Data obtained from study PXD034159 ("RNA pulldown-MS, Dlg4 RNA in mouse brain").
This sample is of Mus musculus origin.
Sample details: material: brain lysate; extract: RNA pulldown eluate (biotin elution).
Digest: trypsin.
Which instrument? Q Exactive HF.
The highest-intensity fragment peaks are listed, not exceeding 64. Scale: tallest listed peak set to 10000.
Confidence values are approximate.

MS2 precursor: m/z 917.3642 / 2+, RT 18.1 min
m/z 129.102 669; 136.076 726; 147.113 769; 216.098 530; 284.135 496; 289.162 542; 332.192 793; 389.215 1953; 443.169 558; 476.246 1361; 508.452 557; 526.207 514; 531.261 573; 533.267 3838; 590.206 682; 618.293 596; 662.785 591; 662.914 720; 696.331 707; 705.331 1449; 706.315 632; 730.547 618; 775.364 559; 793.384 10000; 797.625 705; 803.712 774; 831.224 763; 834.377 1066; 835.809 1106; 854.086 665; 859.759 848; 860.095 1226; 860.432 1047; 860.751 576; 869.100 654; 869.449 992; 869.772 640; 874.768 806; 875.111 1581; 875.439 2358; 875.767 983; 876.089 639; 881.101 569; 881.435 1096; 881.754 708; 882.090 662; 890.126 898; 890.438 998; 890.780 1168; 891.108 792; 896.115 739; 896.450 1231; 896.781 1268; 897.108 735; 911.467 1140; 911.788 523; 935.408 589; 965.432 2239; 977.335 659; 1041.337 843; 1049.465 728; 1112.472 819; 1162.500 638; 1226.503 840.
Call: MGGGGTM(ox)NM(ox)GDPYGSGGQK
Conf.: good
PTMs: oxidation on M7 and oxidation on M9
Elemental formula: C71H112N22O29S3
Theoretical neutral mass: 1832.7128 Da
Protein match: Splicing factor, proline- and glutamine-rich (Sfpq, Q8VIJ6)
Position in protein: 604-622
Protein's organism: Mus musculus
Residues the ladder does not order: M1-M7, G10-D11, G17-Q18
What each peak is: y1 147.113 | y3 332.192 | y4 389.215 | y5 476.246 | y6 533.267 | y7 696.331 | y8 793.384 | y10 965.432 | y11 1112.472 | y12 1226.503 | b11 1041.337 | y1-H2O 129.102 | b6-H2O 443.169 | b7-H2O 590.206 | internal GGT 216.098 | immonium Y 136.076